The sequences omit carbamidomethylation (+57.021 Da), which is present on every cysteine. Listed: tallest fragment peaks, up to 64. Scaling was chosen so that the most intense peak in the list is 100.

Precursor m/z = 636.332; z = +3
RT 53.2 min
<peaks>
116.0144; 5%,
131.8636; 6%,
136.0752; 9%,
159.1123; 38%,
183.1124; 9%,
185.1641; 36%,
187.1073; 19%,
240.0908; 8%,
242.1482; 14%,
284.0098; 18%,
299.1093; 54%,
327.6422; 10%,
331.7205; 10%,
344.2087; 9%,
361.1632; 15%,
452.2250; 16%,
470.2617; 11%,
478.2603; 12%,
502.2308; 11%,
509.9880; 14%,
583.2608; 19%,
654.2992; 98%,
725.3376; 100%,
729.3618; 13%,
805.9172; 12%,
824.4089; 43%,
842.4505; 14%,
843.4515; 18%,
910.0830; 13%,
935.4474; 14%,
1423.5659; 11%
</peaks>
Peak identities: y3 at 452.23; y4 at 583.26; y5 at 654.30; y6 at 725.34; y7 at 824.41; b4 at 470.26; b6 at 729.36; b7 at 842.45; y8-NH3 at 935.45; a2 at 185.16; internal LQ at 242.15; internal LQEM at 502.23; imm(Y) at 136.08
Best hit: VLQEMQLLQVAAMNYR - confident
Formula: C83H139N23O24S2
Protein: Ral-GDS-related protein (RGL4, Q8IZJ4)
Residues: 424-439
Taxon: Homo sapiens
Residues the ladder does not order: V1-E4, M5-Q6, L8-Q9, N14-R16

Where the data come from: The biological source of the sample is Homo sapiens. Proteolysis: trypsin. Fragmentation was done with HCD.